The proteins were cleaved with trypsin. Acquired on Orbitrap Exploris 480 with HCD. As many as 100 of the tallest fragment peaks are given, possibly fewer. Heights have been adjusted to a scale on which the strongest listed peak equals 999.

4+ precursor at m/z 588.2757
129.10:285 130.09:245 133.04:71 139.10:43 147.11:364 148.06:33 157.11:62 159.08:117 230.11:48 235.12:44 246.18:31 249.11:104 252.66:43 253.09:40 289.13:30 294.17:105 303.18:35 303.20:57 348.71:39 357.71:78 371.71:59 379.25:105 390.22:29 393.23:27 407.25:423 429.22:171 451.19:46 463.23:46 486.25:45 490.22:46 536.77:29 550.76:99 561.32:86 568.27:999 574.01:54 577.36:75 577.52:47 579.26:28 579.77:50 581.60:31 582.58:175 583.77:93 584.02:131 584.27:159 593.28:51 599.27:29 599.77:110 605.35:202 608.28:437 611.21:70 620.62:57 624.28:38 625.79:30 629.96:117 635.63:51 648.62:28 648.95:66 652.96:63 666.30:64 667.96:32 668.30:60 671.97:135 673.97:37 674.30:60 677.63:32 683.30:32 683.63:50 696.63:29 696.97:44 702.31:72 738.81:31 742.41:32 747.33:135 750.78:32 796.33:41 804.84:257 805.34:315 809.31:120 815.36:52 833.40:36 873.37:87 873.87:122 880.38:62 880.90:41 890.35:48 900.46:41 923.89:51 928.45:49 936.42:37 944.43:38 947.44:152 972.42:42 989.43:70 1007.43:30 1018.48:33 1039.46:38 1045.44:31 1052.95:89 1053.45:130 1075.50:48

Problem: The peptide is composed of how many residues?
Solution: Residues: 19.

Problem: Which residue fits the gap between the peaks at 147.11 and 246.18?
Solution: Observed 99.07, residue mass 99.07, matched to valine (V).

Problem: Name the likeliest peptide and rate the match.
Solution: RHLPTHDNEDVRC(+57.02)EQC(+57.02)GVK (0.99)

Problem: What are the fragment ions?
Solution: 568.27 = y9²⁺ | 608.28 = b10²⁺ | 407.25 = b3 | 147.11 = y1 | 805.34 = y13²⁺ iso1 | 129.10 = y1-H2O | 804.84 = y13²⁺ | 130.09 = y1-NH3 | 605.35 = b5 | 582.58 = y14³⁺ | 429.22 = b7²⁺ | 584.27 = parent-NH3⁴⁺ iso1 | 747.33 = y12²⁺ | 584.02 = parent-NH3⁴⁺ | 1053.45 = b17²⁺ iso1 | 873.87 = y14²⁺ iso1 | 629.96 = b15³⁺ | 599.77 = b10-NH3²⁺ | 294.17 = b2 | 379.25 = a3 | 550.76 = b9²⁺ | 583.77 = parent-H2O⁴⁺ | 1052.95 = b17²⁺ | 873.37 = y14²⁺ | 577.36 = a5 | 702.31 = b17³⁺ | 133.04 = immonium C(cam) | 371.71 = b6²⁺ | 303.20 = y3 | 923.89 = y15²⁺ | 683.63 = b16³⁺ iso1 | 463.23 = y4 | 451.19 = internal-PTHD | 486.25 = b8²⁺ | 252.66 = b4²⁺ | 972.42 = y16²⁺ | 796.33 = y13-NH3²⁺ | 253.09 = internal-HD | 944.43 = b15²⁺ | 303.18 = b5²⁺ | 683.30 = b16³⁺ | 742.41 = b6 | 738.81 = y12-NH3²⁺ | 246.18 = y2 | 625.79 = y10²⁺ | 390.22 = b3-NH3 | 599.27 = b10-H2O²⁺ | 648.62 = y16³⁺

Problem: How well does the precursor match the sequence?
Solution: m/z calculated: 588.2748. Resulting error: +1.5 ppm.